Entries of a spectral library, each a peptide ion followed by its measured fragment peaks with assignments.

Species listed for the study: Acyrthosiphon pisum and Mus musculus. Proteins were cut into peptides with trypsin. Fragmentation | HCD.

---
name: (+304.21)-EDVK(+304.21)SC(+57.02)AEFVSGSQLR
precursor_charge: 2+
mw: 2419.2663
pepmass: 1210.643
m_z: [110.071, 138.055, 144.066, 160.043, 168.066, 173.149, 175.119, 176.020, 178.053, 186.076, 204.087, 210.025, 230.170, 233.180, 262.057, 305.214, 366.139, 428.262, 434.257, 538.210, 549.284, 560.314, 639.259, 647.347, 648.351, 746.415, 764.904, 785.432, 812.345, 838.437, 887.472, 893.485, 931.488, 936.500, 937.003, 994.516, 1003.516, 1022.524, 1025.198, 1041.416, 1059.039, 1067.547, 1080.655, 1093.567, 1096.559, 1098.440, 1165.638, 1166.477, 1193.514, 1193.621, 1196.135, 1202.137, 1253.594, 1340.627, 1341.628, 1399.759, 1443.698, 1527.796, 1675.866, 1717.878, 1773.937, 1873.001, 1988.021, 2266.162]
I: [8, 100, 14, 10, 38, 6, 39, 6, 77, 29, 89, 44, 33, 7, 6, 13, 6, 9, 19, 8, 35, 11, 8, 19, 19, 10, 6, 9, 9, 6, 13, 23, 5, 8, 40, 17, 5, 8, 6, 7, 11, 8, 14, 9, 6, 6, 5, 8, 9, 6, 5, 45, 10, 16, 29, 5, 6, 11, 8, 8, 15, 22, 7, 9]
annotation: [null, null, null, null, null, null, "y1", null, null, null, null, null, null, null, null, "whole tag", null, null, "b1", null, "b2", "y5", null, "y6", "b3", "y7", null, null, null, null, "b10 2+", "y8", null, "y14 2+", null, null, null, "y9", null, null, null, null, "b4", "y10", null, null, null, null, null, null, null, "precursor-NH3 2+", "y11", "y12", null, null, null, "b8", null, null, "b10", null, null, null]
Reliability: very strong, 99%